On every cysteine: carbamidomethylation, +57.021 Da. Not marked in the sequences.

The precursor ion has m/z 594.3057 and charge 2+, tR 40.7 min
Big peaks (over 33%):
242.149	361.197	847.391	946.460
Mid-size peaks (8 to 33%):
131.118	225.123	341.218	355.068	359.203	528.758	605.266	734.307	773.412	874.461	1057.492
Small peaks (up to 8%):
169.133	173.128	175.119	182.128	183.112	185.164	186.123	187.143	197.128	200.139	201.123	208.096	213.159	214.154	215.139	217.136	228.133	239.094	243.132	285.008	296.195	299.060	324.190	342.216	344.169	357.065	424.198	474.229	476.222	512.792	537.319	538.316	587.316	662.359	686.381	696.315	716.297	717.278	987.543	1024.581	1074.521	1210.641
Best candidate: IQVLEEDWR
P(correct): 99%
PTMs: none | Precursor error: -1.2 ppm | Protein match: Caspase recruitment domain-containing protein 9 (CARD9, Q9H257) | Organism: Homo sapiens | Neutral mass: 1186.597 Da | Order not fixed by the main ion series: none
Ion assignments: {"y1": 175.119, "y2": 361.197, "y3": 476.222, "y4": 605.266, "y5": 734.307, "y6": 847.391, "y6²⁺": 424.198, "y7": 946.460, "y8": 1074.521, "b2": 242.149, "b3": 341.218, "y2-NH3": 344.169, "y5-H2O": 716.297, "y5-NH3": 717.278, "y8-NH3": 1057.492, "y8-H2O²⁺": 528.758, "b2-NH3": 225.123, "b3-NH3": 324.190, "a2": 214.154, "int. VL-CO": 185.164, "int. QV-CO": 200.139, "int. VL": 213.159, "int. LE-CO": 215.139, "int. QV": 228.133, "int. LE": 243.132}
Further peaks fit a co-eluting peptide: VTLTSVIDPSR/2 at m/z 594.33, with b2 201.123, y3 359.203, y4 474.229, y5 587.316, y6 686.381, y7 773.412, y8 874.461, y9 987.543

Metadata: The sample was obtained from Homo sapiens. For these spectra the fragmentation method was HCD.